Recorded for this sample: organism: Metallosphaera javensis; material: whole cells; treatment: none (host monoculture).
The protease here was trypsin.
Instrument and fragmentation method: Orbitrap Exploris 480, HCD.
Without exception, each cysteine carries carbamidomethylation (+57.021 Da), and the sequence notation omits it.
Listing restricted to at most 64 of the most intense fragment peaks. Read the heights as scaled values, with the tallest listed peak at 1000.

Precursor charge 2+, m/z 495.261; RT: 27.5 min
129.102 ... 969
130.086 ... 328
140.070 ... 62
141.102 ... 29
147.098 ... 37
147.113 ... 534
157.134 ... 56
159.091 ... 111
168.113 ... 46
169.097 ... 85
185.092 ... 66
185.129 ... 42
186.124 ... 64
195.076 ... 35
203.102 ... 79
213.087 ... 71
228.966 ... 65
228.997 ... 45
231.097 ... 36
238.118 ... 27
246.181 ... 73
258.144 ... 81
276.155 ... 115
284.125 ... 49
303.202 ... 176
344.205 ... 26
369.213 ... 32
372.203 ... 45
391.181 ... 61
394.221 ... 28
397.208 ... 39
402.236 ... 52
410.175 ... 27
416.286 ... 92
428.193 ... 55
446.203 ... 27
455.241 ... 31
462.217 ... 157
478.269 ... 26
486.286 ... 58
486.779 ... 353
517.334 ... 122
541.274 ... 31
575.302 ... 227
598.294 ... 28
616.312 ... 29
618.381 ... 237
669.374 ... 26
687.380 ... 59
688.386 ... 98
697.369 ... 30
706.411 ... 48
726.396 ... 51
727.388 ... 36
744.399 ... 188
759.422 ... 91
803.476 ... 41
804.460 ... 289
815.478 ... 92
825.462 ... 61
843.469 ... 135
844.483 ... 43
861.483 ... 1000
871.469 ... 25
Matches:
- ETALLADEK [99%]
Modified residues: none
Formula: C42H72N10O17
Share of listed intensity explained: 40%
Backbone bonds with an ion: 7 of 8
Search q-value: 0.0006
Neutral mass: 988.507 Da
Fragment annotation:
129.102 ... 969 = y1-H2O
130.086 ... 328 = y1-NH3
140.070 ... 62 = unknown
141.102 ... 29 = unknown
147.098 ... 37 = unknown
147.113 ... 534 = y1
157.134 ... 56 = unknown
159.091 ... 111 = unknown
168.113 ... 46 = unknown
169.097 ... 85 = unknown
185.092 ... 66 = unknown
185.129 ... 42 = unknown
186.124 ... 64 = unknown
195.076 ... 35 = unknown
203.102 ... 79 = a2
213.087 ... 71 = b2-H2O
228.966 ... 65 = unknown
228.997 ... 45 = unknown
231.097 ... 36 = b2
238.118 ... 27 = unknown
246.181 ... 73 = unknown
258.144 ... 81 = y2-H2O
276.155 ... 115 = y2
284.125 ... 49 = b3-H2O
303.202 ... 176 = unknown
344.205 ... 26 = unknown
369.213 ... 32 = unknown
372.203 ... 45 = unknown
391.181 ... 61 = y3
394.221 ... 28 = unknown
397.208 ... 39 = b4-H2O
402.236 ... 52 = unknown
410.175 ... 27 = unknown
416.286 ... 92 = unknown
428.193 ... 55 = unknown
446.203 ... 27 = unknown
455.241 ... 31 = unknown
462.217 ... 157 = y4
478.269 ... 26 = unknown
486.286 ... 58 = unknown
486.779 ... 353 = unknown
517.334 ... 122 = unknown
541.274 ... 31 = unknown
575.302 ... 227 = y5
598.294 ... 28 = unknown
616.312 ... 29 = unknown
618.381 ... 237 = unknown
669.374 ... 26 = unknown
687.380 ... 59 = unknown
688.386 ... 98 = y6
697.369 ... 30 = unknown
706.411 ... 48 = unknown
726.396 ... 51 = unknown
727.388 ... 36 = unknown
744.399 ... 188 = unknown
759.422 ... 91 = y7
803.476 ... 41 = unknown
804.460 ... 289 = unknown
815.478 ... 92 = unknown
825.462 ... 61 = unknown
843.469 ... 135 = unknown
844.483 ... 43 = unknown
861.483 ... 1000 = unknown
871.469 ... 25 = unknown
Likely interfering peptide: KGWTTLGVK, 2+, precursor 495.29. Ions: b2 = 186.124; y2 = 246.181; y3 = 303.202; b3 = 372.203; y4 = 416.286; y5 = 517.334; y6 = 618.381; b6 = 687.380; b7 = 744.399; y7 = 804.460; b8 = 843.469; y8 = 861.483